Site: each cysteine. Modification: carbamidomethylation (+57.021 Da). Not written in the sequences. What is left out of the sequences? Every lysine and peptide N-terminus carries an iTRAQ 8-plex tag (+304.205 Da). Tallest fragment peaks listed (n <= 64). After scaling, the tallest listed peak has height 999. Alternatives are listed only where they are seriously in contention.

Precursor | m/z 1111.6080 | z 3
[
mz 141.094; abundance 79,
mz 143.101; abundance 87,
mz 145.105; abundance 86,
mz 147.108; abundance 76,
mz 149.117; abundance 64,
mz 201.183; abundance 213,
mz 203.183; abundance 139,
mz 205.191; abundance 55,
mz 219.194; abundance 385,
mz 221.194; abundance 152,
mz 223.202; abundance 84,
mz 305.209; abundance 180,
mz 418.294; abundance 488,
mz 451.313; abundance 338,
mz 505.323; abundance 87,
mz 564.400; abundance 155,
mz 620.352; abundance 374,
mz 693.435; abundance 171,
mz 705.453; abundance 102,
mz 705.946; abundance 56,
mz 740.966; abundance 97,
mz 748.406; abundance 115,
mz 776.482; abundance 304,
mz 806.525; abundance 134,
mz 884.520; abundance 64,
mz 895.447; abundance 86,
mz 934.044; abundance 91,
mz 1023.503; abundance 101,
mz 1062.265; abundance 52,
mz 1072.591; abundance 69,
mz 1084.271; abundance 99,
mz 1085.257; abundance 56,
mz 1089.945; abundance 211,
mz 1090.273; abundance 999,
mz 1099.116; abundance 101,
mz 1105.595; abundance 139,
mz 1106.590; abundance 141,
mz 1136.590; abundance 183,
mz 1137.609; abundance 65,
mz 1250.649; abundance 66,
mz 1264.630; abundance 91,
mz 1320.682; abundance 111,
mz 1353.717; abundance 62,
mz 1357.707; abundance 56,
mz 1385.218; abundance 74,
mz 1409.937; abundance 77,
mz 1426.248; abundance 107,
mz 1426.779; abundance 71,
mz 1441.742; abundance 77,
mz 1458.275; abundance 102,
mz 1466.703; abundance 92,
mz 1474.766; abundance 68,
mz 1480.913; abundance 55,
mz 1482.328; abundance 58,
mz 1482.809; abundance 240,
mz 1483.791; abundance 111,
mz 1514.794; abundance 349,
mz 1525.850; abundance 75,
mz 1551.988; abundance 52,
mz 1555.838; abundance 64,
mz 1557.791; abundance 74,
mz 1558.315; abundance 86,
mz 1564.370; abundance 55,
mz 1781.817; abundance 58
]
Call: ISDQM[Oxidation]QINTDVTDAAGNKIEIK
Assignment confidence: firm
Other candidates: none
Formula: C121[13C]21H242N37[15N]3O48S
Theoretical neutral mass: 3331.8061 Da
Error: -1.2 ppm
Intensity explained: 58%
Cleavages seen: 17 of 21
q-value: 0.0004
From protein: ABC transporter domain-containing protein (PHATRDRAFT_27838, B7G0T6)
Organism: Phaeodactylum tricornutum
Precursor neutral mass: 3331.802 Da
Interpreted peaks:
451.31 → y1
564.40 → y2
693.44 → y3
806.53 → y4
705.45 → y7 2+
1480.91 → y8
740.97 → y8 2+
1551.99 → y9
776.48 → y9 2+
884.52 → y11 2+
934.04 → y12 2+
1099.12 → y15 2+
1458.28 → y21 2+
418.29 → b1
505.32 → b2
620.35 → b3
748.41 → b4
895.45 → b5
1023.50 → b6
1136.59 → b7
1250.65 → b8
1466.70 → b10
1781.82 → b13
1320.68 → b19 2+
1385.22 → b20 2+
1441.74 → b21 2+
1072.59 → b7-CH4SO
1090.27 → precursor-CH4SO 3+
1105.60 → precursor-H2O 3+
305.21 → tag ion

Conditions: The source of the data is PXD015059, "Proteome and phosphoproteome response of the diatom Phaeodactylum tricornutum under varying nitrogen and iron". Organism of origin: Phaeodactylum tricornutum. Sample conditions: material: cells. Protease used: trypsin. Which instrument? LTQ Orbitrap Velos.